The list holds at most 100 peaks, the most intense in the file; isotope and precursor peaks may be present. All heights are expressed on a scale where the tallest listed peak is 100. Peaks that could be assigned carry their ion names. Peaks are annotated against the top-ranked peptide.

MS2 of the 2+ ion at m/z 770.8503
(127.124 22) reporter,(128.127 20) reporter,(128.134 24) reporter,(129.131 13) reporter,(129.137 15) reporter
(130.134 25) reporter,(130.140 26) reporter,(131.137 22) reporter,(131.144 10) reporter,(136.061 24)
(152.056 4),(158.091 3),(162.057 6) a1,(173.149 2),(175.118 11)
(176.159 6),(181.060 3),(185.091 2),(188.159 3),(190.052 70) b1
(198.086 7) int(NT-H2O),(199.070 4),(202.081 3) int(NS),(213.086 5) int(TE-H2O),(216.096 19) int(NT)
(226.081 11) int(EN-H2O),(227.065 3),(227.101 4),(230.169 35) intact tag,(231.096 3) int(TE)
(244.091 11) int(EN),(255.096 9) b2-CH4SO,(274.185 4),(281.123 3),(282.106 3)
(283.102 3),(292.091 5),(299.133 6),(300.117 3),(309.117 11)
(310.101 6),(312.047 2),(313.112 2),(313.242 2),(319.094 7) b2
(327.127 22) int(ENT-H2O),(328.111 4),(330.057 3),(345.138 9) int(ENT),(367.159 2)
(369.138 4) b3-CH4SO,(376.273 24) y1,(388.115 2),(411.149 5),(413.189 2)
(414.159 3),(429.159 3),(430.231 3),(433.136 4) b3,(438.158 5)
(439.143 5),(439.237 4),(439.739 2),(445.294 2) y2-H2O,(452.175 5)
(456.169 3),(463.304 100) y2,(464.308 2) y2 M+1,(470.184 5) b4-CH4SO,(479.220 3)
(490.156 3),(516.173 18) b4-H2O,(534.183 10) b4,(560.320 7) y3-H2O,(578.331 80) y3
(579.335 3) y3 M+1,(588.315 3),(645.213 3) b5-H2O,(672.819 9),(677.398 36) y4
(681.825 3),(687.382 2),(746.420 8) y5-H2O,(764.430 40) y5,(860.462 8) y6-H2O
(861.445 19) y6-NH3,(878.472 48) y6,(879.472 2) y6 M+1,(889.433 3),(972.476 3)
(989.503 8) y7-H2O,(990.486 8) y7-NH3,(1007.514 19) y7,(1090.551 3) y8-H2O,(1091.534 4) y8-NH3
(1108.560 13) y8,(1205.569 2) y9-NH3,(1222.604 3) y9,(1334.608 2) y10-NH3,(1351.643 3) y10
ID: [+42.0106]-M[+15.9949]ENTENSVDSK[+229.1629]
Confidence: near certain
Other candidates: none
Mods: acetylation on the N-terminus, oxidation on M1 and a TMT 6/10/11-plex tag on K11 | Calculated monoisotopic mass: 1539.6926 Da | Cleavages seen: 10 of 10 | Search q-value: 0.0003 | From protein: Caspase-3 (CASP3, P42574) | Residues: 1-11 | Precursor neutral mass: 1539.686 Da | Stretches of unproven order: none

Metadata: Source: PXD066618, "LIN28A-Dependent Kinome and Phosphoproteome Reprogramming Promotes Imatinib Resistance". The sample comes from Homo sapiens. enzyme=trypsin. Fragmentation was carried out by HCD, with Q Exactive Plus as the instrument.